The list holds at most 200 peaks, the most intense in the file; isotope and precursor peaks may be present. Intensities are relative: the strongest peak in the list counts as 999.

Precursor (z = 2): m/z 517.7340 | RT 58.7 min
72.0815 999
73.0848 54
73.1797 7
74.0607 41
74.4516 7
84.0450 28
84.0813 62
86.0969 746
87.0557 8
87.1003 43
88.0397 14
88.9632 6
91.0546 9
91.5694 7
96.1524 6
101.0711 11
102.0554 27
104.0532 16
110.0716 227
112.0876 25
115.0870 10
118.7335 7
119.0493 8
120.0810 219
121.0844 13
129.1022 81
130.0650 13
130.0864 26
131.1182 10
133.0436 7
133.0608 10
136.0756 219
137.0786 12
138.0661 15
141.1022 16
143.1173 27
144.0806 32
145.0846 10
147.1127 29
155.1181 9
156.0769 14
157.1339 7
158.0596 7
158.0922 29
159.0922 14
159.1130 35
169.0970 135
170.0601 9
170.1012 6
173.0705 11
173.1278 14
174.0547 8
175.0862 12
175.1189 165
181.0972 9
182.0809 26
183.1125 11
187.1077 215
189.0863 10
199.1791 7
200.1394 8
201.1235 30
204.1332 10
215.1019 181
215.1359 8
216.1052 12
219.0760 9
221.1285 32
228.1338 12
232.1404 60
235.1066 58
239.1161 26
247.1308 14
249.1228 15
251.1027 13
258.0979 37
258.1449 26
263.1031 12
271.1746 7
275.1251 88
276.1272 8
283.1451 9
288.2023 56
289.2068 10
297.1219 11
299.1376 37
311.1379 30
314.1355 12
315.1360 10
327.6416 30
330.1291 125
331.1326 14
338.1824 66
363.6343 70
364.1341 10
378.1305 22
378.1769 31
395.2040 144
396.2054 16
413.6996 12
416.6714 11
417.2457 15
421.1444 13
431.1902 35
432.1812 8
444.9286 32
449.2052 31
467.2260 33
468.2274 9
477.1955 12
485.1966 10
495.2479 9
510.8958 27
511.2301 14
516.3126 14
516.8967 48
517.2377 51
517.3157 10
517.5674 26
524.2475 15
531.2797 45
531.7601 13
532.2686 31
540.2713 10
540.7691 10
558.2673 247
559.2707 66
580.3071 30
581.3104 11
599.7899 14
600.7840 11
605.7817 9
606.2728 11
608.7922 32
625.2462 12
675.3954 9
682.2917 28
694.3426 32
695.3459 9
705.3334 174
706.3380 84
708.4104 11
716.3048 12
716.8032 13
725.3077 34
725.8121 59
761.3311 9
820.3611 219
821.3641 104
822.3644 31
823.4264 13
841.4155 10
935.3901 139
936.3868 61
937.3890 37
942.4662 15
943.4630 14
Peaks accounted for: 175.1189: y1 +R | 232.1404: y2 +G | 395.2040: y3 +Y | 558.2673: y4 +Y | 705.3334: y5 +F | 820.3611: y6 +D | 935.3901: y7 +D | 215.1019: b2 +VD | 330.1291: b3 +D | 477.1955: b4 +F | 158.0922: y1-NH3 | 378.1769: y3-NH3 | 187.1077: a2 | 449.2052: a4 | 235.1066: internal DF-CO | 263.1031: internal DF | 283.1451: internal FY-CO | 311.1379: internal FY | 378.1305: internal DDF | 72.0815: imm(V) | 88.0397: imm(D) | 112.0876: imm(R-NH3) | 120.0810: imm(F) | 136.0756: imm(Y) | 73.0848: imm(V) 13C | 121.0844: imm(F) 13C | 137.0786: imm(Y) 13C | 216.1052: b2 13C | 331.1326: b3 13C | 396.2054: y3 13C | 559.2707: y4 13C | 706.3380: y5 13C | 821.3641: y6 13C | 822.3644: y6 13C2 | 936.3868: y7 13C | 937.3890: y7 13C2
Peptide call: VDDFYYGR
ID confidence: 0.99
Also possible: none
Mods: none
Calculated monoisotopic mass: 1033.4505 Da
Precursor mass error: +2.8 ppm
Matched intensity: 53%
Neutral mass: 1033.453 Da
Order not fixed by the main ion series: none

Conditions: The sample material stems from Homo sapiens. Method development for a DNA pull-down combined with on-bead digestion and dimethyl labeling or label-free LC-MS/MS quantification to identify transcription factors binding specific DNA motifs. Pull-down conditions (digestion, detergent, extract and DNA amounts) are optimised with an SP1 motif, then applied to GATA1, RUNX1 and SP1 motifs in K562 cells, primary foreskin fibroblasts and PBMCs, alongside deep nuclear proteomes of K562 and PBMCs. Conditions of this sample: material: peripheral blood mononuclear cell nuclear extract; treatment: none (nuclear proteome); extract: nuclear extract, FASP digest; method: label-free, SAX fractionation; fraction: SAX pH 5. Fragmentation was carried out by HCD.